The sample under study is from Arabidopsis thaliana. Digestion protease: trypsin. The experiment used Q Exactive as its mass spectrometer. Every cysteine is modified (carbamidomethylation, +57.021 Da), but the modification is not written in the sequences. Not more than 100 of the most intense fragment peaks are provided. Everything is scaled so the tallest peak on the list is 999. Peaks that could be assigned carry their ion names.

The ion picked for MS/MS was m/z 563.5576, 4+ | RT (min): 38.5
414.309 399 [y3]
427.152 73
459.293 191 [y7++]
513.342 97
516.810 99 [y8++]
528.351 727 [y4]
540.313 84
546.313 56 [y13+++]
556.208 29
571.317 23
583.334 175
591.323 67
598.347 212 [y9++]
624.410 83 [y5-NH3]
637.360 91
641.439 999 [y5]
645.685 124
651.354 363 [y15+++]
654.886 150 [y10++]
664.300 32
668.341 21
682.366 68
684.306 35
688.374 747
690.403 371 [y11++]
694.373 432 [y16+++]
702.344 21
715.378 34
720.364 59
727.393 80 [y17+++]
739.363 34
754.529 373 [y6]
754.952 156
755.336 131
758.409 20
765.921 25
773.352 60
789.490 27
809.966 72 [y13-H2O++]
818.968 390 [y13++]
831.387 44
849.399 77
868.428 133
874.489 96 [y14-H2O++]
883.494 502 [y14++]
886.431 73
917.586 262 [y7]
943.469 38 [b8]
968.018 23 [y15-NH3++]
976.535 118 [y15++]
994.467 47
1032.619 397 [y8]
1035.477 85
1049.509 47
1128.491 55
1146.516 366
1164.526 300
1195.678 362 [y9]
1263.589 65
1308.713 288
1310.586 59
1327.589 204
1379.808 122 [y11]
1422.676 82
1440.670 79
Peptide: AVEWEEKALYDYLLNPK[Trimethyl]K (confidence 0.80); else AVEWEEKALYDYLLNPKK[Trimethyl] (confidence 0.05)
Protein match: Cytochrome c-1 (CYTC-1, O23138); Protein positions: 65-82; Taxon: Arabidopsis thaliana; Neutral mass: 2250.201 Da